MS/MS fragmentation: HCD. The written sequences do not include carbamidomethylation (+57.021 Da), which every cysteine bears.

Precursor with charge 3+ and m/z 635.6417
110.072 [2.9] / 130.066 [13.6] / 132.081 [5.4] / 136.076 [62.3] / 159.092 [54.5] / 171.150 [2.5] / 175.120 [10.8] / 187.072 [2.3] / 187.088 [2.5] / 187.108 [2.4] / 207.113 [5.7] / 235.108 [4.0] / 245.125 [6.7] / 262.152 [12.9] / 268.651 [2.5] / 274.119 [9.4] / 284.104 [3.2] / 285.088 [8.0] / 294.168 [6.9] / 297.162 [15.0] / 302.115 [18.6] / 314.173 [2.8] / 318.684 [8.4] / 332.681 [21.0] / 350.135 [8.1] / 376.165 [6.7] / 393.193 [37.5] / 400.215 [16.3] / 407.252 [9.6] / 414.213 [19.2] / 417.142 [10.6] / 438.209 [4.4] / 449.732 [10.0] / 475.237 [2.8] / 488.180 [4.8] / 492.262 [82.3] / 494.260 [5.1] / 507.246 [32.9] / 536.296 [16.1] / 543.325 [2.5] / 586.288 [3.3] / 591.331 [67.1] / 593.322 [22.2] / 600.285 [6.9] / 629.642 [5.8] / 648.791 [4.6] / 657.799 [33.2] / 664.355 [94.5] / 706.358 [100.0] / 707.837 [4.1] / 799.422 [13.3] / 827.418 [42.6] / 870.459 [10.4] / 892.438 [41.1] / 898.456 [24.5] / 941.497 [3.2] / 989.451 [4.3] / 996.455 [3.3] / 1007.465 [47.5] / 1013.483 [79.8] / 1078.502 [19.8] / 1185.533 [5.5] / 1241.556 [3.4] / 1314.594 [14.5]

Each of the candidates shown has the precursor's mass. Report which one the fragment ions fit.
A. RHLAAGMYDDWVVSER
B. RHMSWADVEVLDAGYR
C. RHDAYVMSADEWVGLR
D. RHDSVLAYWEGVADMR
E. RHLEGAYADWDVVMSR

E
Ion matches (b and y): 3 for A, 2 for B, 2 for C, 2 for D and 27 for E.

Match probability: 0.99
Fragment ions: 110.072 -> Imm-H, 136.076 -> Imm-Y, 159.092 -> Imm-W, 175.120 -> y1, 187.072 -> EG internal, 207.113 -> AY-CO internal, 235.108 -> AY internal, 245.125 -> y2-NH3, 262.152 -> y2, 268.651 -> b4 2+, 274.119 -> DW-CO internal, 294.168 -> b2, 297.162 -> b5 2+, 302.115 -> DW internal, 314.173 -> DVV internal, 332.681 -> b6 2+, 350.135 -> YAD internal, 376.165 -> y3-NH3, 393.193 -> y3, 407.252 -> b3, 414.213 -> b7 2+, 417.142 -> DWD internal, 438.209 -> y7-NH3 2+, 449.732 -> b8 2+, 475.237 -> y4-NH3, 488.180 -> ADWD internal, 492.262 -> y4, 507.246 -> b9 2+, 536.296 -> b4, 591.331 -> y5, 593.322 -> b5, 600.285 -> b10 2+, 629.642 -> parent-H2O 3+, 648.791 -> b11-H2O 2+, 657.799 -> b11 2+, 664.355 -> b6, 706.358 -> y6, 799.422 -> a7, 827.418 -> b7, 870.459 -> a8, 892.438 -> y7, 898.456 -> b8, 989.451 -> y8-H2O, 996.455 -> b9-NH3, 1007.465 -> y8, 1013.483 -> b9, 1078.502 -> y9, 1241.556 -> y10, 1314.594 -> b11